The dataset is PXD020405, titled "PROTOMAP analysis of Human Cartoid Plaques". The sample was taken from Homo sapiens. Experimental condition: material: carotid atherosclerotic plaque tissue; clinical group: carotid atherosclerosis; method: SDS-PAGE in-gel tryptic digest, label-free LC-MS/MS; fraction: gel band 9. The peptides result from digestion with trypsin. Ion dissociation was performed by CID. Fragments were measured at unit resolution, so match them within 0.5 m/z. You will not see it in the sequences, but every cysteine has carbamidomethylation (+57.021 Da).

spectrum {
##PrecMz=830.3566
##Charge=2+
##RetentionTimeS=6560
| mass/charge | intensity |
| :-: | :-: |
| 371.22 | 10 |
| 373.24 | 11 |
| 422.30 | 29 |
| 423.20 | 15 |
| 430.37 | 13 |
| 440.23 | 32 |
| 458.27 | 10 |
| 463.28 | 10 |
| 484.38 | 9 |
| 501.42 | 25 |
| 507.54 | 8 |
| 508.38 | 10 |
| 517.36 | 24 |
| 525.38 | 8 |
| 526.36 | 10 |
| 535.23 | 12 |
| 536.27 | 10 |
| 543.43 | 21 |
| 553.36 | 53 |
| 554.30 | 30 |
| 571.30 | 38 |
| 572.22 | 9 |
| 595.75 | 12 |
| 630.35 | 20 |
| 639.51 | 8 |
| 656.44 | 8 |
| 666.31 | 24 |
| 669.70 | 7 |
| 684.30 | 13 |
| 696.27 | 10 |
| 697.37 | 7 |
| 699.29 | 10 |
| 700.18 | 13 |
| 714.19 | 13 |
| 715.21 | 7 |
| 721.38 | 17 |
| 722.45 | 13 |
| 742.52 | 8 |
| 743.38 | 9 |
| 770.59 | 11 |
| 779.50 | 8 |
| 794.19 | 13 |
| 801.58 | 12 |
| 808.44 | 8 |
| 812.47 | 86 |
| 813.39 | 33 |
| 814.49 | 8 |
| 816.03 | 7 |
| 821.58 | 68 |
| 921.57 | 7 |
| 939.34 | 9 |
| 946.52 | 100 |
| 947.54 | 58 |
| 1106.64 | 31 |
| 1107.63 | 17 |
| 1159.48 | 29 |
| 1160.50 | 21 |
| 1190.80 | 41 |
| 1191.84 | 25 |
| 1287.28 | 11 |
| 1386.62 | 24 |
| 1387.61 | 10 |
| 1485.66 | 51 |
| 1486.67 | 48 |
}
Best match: (+27.99)-FSCMCPQGYQVVR
Match confidence: likely, 70%
Other candidates: FS(+27.99)CMCPQGYQVVR, long shot, 15%
Localization is not certain.
Protein: EGF-containing fibulin-like extracellular matrix protein 1 (EFEMP1, Q12805)
Protein's organism: Homo sapiens
Observed mass: 1658.699 Da
Ions assigned, taking the likeliest candidate:
  373.24 y3
  423.20 b3
  484.38 y4-17
  501.42 y4
  554.30 b4
  696.27 b5-18
  699.29 y11^2
  714.19 b5
  715.21 b5 isotope
  721.38 y6
  821.58 p-18^2
  921.57 b7-18
  939.34 b7
  946.52 y8
  947.54 y8 isotope
  1106.64 y9
  1107.63 y9 isotope
  1159.48 b9
  1160.50 b9 isotope
  1386.62 b11
  1387.61 b11 isotope
  1485.66 b12
  1486.67 b12 isotope